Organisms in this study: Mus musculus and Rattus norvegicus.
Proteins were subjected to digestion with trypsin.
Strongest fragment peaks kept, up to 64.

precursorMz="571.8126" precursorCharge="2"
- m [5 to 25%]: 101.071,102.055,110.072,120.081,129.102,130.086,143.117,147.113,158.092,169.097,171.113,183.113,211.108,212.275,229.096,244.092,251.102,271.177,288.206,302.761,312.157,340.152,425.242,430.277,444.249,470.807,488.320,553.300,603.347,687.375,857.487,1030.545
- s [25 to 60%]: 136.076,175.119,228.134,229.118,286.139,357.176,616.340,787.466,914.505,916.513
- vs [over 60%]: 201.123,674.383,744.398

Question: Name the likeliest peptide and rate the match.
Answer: DLGLGAGELAAR
Probability correct: 0.99

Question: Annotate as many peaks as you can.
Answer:
ion	m/z
immonium E	102.055
int(LG-CO)	143.117
y1-NH3+	158.092
int(LG)	171.113
y1+	175.119
a2+	201.123
b2-H2O+	211.108
int(GLG)	228.134
b2+	229.118
b3+	286.139
y4+	430.277
y6+	616.340
y7+	687.375
y8+	744.398
y9+	857.487
y10+	914.505

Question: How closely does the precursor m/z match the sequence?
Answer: By calculation the m/z is 571.8118, which means an error of +1.3 ppm.